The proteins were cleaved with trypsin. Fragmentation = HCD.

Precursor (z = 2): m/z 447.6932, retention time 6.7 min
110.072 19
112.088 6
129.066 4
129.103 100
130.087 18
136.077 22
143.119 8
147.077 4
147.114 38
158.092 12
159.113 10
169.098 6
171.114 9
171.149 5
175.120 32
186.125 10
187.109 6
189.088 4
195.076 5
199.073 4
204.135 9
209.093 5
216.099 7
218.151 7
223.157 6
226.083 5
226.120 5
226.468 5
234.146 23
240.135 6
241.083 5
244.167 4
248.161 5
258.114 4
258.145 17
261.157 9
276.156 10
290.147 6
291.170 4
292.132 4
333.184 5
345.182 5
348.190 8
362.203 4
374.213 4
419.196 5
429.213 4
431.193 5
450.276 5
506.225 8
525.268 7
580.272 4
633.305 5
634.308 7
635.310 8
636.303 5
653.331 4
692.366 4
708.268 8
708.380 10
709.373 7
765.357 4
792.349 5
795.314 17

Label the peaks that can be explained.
[(175.120, "y1 +R"), (290.147, "y2 +D"), (506.225, "y4 +ES"), (795.314, "y7 +SSD"), (187.109, "b2 +VS"), (158.092, "y1-NH3"), (169.098, "b2-H2O"), (159.113, "a2"), (112.088, "Imm-R-NH3")]

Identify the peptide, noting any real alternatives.
VSSDESDR [very likely]